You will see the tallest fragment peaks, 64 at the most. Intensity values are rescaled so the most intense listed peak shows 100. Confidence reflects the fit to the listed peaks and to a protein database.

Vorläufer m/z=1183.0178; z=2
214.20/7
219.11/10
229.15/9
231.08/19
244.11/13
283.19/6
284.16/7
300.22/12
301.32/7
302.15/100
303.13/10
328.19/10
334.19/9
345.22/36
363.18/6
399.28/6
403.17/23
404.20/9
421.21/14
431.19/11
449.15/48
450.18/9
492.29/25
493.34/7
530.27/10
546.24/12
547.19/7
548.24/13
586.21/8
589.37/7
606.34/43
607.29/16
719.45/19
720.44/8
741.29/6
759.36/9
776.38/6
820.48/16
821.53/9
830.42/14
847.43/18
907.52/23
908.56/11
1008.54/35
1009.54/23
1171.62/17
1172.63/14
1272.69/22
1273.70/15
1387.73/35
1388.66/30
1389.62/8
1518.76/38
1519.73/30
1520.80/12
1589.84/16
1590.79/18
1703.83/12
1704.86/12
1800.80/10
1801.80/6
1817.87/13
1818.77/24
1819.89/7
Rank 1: DDAFVNNAMDTYTSTLNFTD(-18.01)K
Certainty: moderate, 80%
Runners-up: DDAFVNNAMDTYTSTLNFT(-18.01)DK (very weak, 10%)
Same sequence; the site is what is uncertain.
Interpreted peaks for the leading candidate:
- 231.08: b2
- 244.11: y2
- 284.16: b3-H2O
- 302.15: b3
- 328.19: y3-NH3
- 345.22: y3
- 421.21: a4
- 431.19: b4-H2O
- 449.15: b4
- 450.18: b4 iso1
- 492.29: y4
- 493.34: y4 iso1
- 530.27: b5-H2O
- 548.24: b5
- 586.21: y10^2
- 589.37: y5-NH3
- 606.34: y5
- 607.29: y5 iso1
- 719.45: y6
- 720.44: y6 iso1
- 759.36: b7-NH3
- 776.38: b7
- 820.48: y7
- 821.53: y7 iso1
- 830.42: b8-NH3
- 847.43: b8
- 907.52: y8
- 908.56: y8 iso1
- 1008.54: y9
- 1009.54: y9 iso1
- 1171.62: y10
- 1172.63: y10 iso1
- 1272.69: y11
- 1273.70: y11 iso1
- 1387.73: y12
- 1388.66: y12 iso1
- 1518.76: y13
- 1519.73: y13 iso1
- 1589.84: y14
- 1590.79: y14 iso1
- 1703.83: y15
- 1704.86: y15 iso1
- 1800.80: y16-NH3
- 1801.80: y16-NH3 iso1
- 1817.87: y16

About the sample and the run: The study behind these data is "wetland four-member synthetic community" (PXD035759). The sample: organism: Ruminiclostridium cellulolyticum + Desulfovibrio vulgaris + Methanospirillum hungatei + Methanosaeta concilii; strain: H10 + Hildenborough + JF-1 + GP6; material: cells (quad-culture cell pellet); medium: modified VM medium with 10 g/L cellulose. The digesting enzyme was trypsin. MS instrument: LTQ Orbitrap Elite | fragmentation: HCD. The fragment scans are low resolution (about ±0.5 m/z).